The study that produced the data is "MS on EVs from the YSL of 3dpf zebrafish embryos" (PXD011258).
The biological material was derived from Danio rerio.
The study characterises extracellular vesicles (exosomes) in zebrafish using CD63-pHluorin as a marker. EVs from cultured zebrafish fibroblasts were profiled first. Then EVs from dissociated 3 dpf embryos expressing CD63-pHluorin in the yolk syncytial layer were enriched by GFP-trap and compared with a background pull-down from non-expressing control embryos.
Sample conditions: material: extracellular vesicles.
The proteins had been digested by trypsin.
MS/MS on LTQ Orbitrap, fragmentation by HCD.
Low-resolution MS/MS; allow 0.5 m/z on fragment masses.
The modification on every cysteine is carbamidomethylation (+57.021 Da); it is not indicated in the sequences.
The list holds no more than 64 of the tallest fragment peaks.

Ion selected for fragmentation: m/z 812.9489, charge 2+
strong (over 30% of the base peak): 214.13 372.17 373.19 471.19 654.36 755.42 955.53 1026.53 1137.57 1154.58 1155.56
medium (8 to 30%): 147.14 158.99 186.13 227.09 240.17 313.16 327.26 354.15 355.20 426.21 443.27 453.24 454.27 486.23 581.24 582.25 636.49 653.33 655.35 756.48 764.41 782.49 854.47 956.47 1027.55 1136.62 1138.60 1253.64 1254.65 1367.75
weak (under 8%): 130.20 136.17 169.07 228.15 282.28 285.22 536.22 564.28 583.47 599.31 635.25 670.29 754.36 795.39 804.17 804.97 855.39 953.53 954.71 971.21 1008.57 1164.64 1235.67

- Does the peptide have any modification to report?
  No modification to report.

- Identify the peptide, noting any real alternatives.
  ASVNVQATVTPALPEK 99%

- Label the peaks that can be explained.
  {"y1": 147.14, "y3": 373.19, "y4": 486.23, "y6": 654.36, "y7": 755.42, "y8": 854.47, "y9": 955.53, "y10": 1026.53, "y11": 1154.58, "y12": 1253.64, "y13": 1367.75, "b2": 158.99, "b4": 372.17, "b5": 471.19, "b6": 599.31, "b7": 670.29, "y1-NH3": 130.20, "y10-H2O": 1008.57, "y11-H2O": 1136.62, "y11-NH3": 1137.57, "b3-H2O": 240.17, "b4-H2O": 354.15, "b5-H2O": 453.24, "b5-NH3": 454.27, "b6-H2O": 581.24, "b6-NH3": 582.25, "b7-NH3": 653.33, "b8-NH3": 754.36, "b10-H2O": 953.53, "a5": 443.27, "y3-H2O or b4-NH3": 355.20, "precursor-H2O(2+)": 804.17, "y6 isotope": 655.35, "y7 isotope": 756.48, "y8 isotope": 855.39, "y9 isotope": 956.47, "y10 isotope": 1027.55, "y11-NH3 isotope": 1138.60, "y11 isotope": 1155.56, "y12 isotope": 1254.65}

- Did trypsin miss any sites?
  The peptide contains none.